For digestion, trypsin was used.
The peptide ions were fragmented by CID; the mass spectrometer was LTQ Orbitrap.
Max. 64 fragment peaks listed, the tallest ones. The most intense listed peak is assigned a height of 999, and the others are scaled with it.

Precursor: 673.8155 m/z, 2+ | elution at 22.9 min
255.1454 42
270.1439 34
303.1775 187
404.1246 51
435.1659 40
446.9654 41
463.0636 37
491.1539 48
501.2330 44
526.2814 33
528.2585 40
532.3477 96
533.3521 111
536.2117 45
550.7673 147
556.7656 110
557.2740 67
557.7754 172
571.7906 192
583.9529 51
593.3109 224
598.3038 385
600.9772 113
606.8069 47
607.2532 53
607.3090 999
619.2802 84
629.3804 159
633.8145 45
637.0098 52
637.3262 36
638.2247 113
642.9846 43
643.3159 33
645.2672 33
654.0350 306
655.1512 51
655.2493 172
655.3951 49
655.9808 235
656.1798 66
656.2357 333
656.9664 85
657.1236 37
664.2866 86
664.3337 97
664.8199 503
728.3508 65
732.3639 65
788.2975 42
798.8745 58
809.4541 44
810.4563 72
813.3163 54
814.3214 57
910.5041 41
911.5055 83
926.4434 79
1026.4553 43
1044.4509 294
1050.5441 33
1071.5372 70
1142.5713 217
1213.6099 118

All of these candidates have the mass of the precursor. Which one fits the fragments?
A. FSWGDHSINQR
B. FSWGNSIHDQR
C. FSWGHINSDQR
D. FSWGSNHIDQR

Result: C, FSWGHINSDQR. How many b and y ions does each candidate match? 4 for A, 4 for B, 7 for C and 4 for D.

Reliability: confident
What each peak is:
| m/z | ion |
|---|---|
| 303.18 | y2 |
| 556.77 | y9^2 |
| 619.28 | y5 |
| 728.35 | b6 |
| 732.36 | y6 |
| 926.44 | y8 |
| 1044.45 | b9 |